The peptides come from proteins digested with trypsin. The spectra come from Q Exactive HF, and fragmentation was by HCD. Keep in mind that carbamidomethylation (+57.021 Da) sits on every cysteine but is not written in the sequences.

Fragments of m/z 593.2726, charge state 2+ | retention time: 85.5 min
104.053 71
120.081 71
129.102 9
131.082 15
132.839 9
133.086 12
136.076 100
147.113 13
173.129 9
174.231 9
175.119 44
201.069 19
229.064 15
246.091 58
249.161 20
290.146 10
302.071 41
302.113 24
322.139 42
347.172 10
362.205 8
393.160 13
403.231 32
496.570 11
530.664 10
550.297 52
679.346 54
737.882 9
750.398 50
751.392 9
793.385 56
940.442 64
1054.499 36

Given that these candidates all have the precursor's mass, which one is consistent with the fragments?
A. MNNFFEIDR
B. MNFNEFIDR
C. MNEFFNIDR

B (MNFNEFIDR). The matched b and y ions number 7 for A, 9 for B and 6 for C.

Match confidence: 0.99
Peaks accounted for:
| m/z | ion |
|---|---|
| 104.053 | immonium M |
| 120.081 | immonium F |
| 175.119 | y1 |
| 229.064 | b2-17 |
| 246.091 | b2 |
| 290.146 | y2 |
| 393.160 | b3 |
| 403.231 | y3 |
| 550.297 | y4 |
| 679.346 | y5 |
| 793.385 | y6 |
| 1054.499 | y8 |